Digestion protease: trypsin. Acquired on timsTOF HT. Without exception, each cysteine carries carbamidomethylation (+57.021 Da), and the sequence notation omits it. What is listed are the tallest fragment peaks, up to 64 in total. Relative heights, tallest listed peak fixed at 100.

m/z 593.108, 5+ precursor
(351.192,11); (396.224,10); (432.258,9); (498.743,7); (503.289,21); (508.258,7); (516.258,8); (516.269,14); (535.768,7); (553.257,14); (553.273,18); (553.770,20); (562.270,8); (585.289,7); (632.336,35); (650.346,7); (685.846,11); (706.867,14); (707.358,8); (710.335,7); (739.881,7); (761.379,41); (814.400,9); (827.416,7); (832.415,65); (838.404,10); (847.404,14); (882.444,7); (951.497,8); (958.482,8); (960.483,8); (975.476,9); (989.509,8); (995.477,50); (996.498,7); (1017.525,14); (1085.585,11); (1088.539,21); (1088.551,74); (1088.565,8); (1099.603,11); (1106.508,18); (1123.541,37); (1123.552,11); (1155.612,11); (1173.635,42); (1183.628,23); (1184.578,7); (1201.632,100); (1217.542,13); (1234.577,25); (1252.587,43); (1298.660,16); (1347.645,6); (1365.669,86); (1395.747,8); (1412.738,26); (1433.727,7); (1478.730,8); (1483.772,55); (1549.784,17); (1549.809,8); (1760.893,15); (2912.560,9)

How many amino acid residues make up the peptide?
Number of residues: 26.

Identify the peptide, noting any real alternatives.
* HITHKDDLAGIPNAILEQYAEEAKER: 99%

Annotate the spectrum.
432.26 → y3
503.29 → y4
632.34 → y5
761.38 → y6
832.42 → y7
995.48 → y8
1123.54 → y9
562.27 → y9^2
1252.59 → y10
1365.67 → y11
1478.73 → y12
739.88 → y12^2
1549.78 → y13
1760.89 → y15
847.40 → b7
960.48 → b8
516.27 → b9^2
1088.55 → b10
1201.63 → b11
1298.66 → b12
1412.74 → b13
706.87 → b13^2
1483.77 → b14
814.40 → y7-H2O
1106.51 → y9-NH3
553.27 → y9-H2O^2
553.77 → y9-NH3^2
1234.58 → y10-H2O
1347.65 → y11-H2O
535.77 → b10-H2O^2
1183.63 → b11-H2O
1173.64 → a11
396.22 → internal IPNA